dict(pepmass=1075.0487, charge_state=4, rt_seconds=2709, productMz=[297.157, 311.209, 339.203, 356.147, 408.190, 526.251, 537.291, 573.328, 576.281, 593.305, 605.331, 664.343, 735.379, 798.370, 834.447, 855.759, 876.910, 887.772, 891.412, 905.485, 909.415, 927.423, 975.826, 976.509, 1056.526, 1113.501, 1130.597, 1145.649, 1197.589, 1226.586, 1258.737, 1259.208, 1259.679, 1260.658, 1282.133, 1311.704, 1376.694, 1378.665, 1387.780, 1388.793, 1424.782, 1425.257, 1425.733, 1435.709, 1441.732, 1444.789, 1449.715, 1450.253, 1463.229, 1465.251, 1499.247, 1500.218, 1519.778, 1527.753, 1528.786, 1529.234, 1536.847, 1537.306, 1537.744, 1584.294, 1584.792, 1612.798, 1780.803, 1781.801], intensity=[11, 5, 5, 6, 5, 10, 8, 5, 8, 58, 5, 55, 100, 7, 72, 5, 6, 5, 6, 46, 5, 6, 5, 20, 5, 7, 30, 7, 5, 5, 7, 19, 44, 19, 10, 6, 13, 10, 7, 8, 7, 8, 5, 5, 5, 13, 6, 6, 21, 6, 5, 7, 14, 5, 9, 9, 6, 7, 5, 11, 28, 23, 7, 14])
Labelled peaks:
y5++ 297.157
internal PAAV 339.203
internal PEE 356.147
y3-NH3 408.190
b4 526.251
y11++ 537.291
y5-NH3 576.281
y5 593.305
internal PPPAIE 605.331
y6 664.343
y7 735.379
y8 834.447
y9 905.485
b7-H2O 909.415
b7 927.423
b25+++ 975.826
b27+++ 1056.526
b8 1113.501
y12 1130.597
b9 1226.586
b21++ 1282.133
b25++ 1463.229
b26++ 1519.778
b27++ 1584.294
b27++ isotope 1584.792
b28++ 1612.798
b14 1780.803
b14 isotope 1781.801
Rank 1: (+57.02)-LPEEWSQWLSHSGWPGYVRPLPPPAIEGPAAVAAPAYSR 0.15; LPE(+57.02)EWSQWLSHSGWPGYVRPLPPPAIEGPAAVAAPAYSR 0.05; LPEE(+57.02)WSQWLSHSGWPGYVRPLPPPAIEGPAAVAAPAYSR 0.05
The fragments leave the site open.
Precursor neutral mass: 4296.166 Da

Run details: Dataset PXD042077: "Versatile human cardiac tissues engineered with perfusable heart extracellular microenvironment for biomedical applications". This sample is of Sus scrofa domesticus origin. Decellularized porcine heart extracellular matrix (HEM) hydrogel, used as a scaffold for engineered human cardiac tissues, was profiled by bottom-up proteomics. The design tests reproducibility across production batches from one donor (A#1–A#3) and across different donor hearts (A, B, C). Sample details: material: decellularized heart extracellular matrix hydrogel. The peptides come from proteins digested with trypsin. Fragment spectra were generated by HCD and measured on Q Exactive HF.